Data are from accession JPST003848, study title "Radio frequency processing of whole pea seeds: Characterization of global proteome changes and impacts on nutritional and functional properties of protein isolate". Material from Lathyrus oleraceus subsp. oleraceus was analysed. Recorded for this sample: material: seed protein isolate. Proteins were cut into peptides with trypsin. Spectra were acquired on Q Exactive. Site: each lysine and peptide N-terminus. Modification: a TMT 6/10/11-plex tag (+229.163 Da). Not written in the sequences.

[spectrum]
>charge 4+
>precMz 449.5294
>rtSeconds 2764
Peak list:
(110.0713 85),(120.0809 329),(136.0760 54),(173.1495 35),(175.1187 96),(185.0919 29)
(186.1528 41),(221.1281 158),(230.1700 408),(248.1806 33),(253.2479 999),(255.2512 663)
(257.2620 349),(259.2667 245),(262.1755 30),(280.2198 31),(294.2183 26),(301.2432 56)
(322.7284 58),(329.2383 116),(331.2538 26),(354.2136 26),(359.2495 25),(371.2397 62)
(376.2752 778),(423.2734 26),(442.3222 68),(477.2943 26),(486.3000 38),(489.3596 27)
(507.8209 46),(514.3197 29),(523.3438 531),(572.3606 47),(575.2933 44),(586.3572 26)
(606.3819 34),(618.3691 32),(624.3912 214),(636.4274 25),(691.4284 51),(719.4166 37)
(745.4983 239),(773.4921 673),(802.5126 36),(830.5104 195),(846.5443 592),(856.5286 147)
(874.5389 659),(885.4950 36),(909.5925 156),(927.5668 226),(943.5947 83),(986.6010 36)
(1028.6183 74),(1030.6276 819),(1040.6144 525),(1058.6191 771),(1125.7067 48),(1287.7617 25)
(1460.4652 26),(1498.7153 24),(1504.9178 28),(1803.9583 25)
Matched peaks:
a6+: 1030.6276
y1+: 376.2752
b6+: 1058.6191
b3+: 773.4921
b4+: 874.5389
a4+: 846.5443
y2+: 523.3438
b6-H2O+: 1040.6144
tag ion: 230.1700
imm F: 120.0809
a3+: 745.4983
y3+: 624.3912
b4-H2O+: 856.5286
b2++: 322.7284
b5++: 486.3000
y3-H2O+: 606.3819
y2++: 262.1755
int(PS): 185.0919
b7++: 586.3572
b5-H2O++: 477.2943
b1++: 294.2183
y1-NH3+: 359.2495
Candidate peptides:
1. KGETPSITFK | 0.99
Modifications: only the fixed ones | Formula: C74[13C]12H142N15[15N]3O22 | Calculated monoisotopic mass: 1794.0860 Da | Bond coverage: 9 of 9 | Observed mass: 1794.088 Da | Residues the ladder does not order: none